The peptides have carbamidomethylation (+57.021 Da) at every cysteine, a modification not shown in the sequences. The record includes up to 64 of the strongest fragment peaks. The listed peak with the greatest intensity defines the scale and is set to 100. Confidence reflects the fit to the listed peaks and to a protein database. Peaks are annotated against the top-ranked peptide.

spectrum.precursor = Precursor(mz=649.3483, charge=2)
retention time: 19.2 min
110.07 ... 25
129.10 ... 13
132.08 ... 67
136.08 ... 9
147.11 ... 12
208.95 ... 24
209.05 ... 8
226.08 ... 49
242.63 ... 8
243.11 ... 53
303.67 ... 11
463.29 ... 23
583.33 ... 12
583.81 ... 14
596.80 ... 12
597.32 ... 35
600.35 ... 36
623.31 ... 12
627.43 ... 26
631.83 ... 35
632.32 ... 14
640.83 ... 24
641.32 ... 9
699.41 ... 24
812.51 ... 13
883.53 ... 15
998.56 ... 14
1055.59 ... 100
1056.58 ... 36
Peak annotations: 110.07 (Imm-H); 129.10 (y1-H2O); 147.11 (y1); 226.08 (b2-NH3); 243.11 (b2); 463.29 (y4); 583.33 (y5-NH3); 583.81 (y11-NH3(2+)); 600.35 (y5); 640.83 (precursor-NH3(2+)); 699.41 (y6); 812.51 (y7); 883.53 (y8); 998.56 (y9); 1055.59 (y10)
Candidate: NQGDALVHSTKK [0.99]
Calculated mass: 1296.6786 Da | Precursor mass error: +2.6 ppm | Matched intensity: 58% | Order not fixed by the main ion series: N1-Q2, S9-K11

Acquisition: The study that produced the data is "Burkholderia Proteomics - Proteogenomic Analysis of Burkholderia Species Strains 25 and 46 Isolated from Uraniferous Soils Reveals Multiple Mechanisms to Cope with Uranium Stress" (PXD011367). Sample from Burkholderia sp. H5.7(2011). Recorded for this sample: strain: SRS-46; genome: SAMN08567954; material: cells; treatment: uranyl nitrate; dose: 1000 µM uranium; time: 1 day; medium: 4 M medium with 0.04% yeast extract. Enzymatic digestion was performed using trypsin. Instrument: Q Exactive.